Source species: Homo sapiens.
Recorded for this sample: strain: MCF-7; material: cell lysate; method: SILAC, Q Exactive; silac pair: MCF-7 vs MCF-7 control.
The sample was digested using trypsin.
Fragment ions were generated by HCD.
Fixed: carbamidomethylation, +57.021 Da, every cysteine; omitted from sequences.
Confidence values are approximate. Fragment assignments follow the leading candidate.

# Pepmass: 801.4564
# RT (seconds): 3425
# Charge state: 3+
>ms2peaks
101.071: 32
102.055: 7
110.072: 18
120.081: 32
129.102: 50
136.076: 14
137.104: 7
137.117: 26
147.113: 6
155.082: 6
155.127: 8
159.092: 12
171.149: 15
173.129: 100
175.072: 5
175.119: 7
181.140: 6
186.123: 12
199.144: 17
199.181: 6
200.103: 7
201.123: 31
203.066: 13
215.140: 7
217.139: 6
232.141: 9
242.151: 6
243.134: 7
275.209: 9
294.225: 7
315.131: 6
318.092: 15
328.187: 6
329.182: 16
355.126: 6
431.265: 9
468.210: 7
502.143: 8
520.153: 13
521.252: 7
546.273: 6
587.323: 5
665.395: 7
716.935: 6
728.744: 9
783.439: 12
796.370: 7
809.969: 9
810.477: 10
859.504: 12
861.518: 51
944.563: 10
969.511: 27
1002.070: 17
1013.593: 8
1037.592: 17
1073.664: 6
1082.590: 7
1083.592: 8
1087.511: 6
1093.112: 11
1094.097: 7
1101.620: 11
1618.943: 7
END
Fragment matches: {"147.113": "y1 +K", "275.209": "y2 +K", "665.395": "y6", "861.518": "y8 +PV", "431.265": "y8++", "1073.664": "y10 +LV", "716.935": "y14++", "1618.943": "y15 +W", "809.969": "y15++", "859.504": "y16++ +V", "944.563": "y18++ +GL", "1002.070": "y19++ +D", "1037.592": "y20++ +A", "1101.620": "y21++ +Q", "201.123": "b2 +SI", "329.182": "b3 +Q", "129.102": "y1-H2O", "1093.112": "y21-NH3++", "173.129": "a2", "175.072": "int SS", "200.103": "int QA", "242.151": "int IQ", "315.131": "int QAD", "587.323": "int PVGYGI", "101.071": "immonium Q", "136.076": "immonium Y", "159.092": "immonium W", "810.477": "y15++ 13C"}
Candidate: SIQADGLVWGSSKLVPVGYGIKK
Posterior probability: 99%
Modifications: none; Formula: C111H180N28O31; Monoisotopic mass: 2401.3369 Da; Protein: Elongation factor 1-beta (EEF1B2, P24534); Protein's organism: Homo sapiens; Observed mass: 2401.347 Da